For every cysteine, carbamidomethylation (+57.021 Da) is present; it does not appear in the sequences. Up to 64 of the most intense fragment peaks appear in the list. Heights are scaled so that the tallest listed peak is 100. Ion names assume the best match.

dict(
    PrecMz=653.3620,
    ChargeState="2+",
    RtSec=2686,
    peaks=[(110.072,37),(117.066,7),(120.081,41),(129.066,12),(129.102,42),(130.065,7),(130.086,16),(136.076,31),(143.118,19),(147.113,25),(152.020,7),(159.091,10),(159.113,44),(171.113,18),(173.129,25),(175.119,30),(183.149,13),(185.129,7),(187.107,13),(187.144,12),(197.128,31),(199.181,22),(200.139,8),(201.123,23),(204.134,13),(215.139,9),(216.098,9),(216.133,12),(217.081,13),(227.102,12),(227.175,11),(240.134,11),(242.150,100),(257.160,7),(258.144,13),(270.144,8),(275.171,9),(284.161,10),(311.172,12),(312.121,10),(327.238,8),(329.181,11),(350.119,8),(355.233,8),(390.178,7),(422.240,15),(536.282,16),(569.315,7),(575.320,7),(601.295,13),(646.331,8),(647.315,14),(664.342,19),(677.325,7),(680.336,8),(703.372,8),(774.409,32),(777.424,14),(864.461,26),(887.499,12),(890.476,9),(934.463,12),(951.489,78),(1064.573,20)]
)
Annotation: 147.113 y1; 275.171 y2; 422.240 y3; 536.282 y4; 664.342 y5; 777.424 y6; 864.461 y7; 951.489 y8; 1064.573 y9; 129.066 b2; 242.150 b3; 355.233 b4; 129.102 y1-H2O; 130.086 y1-NH3; 257.160 y2-H2O; 258.144 y2-NH3; 647.315 y5-NH3; 934.463 y8-NH3; 327.238 a4; 311.172 SIQ-H2O internal; 329.181 SIQ internal; 390.178 QNF internal; 120.081 immonium F
Leading candidate: GALLSSIQNFQK (99%)
PTMs: none | Formula: C58H96N16O18 | Precursor mass error: +0.5 ppm | Explained intensity: 47% | Species: Homo sapiens | Stretches of unproven order: G1-A2

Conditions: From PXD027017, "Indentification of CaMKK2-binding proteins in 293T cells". The sample material stems from Homo sapiens. Sample conditions: strain: HEK293T; material: cells; genotype: overexpression of Flag-CaMKK2; treatment: pull-down with bait Flag-CaMKK2; extract: anti-Flag immunoprecipitate. The proteins were cleaved with trypsin. Acquired on Q Exactive with HCD.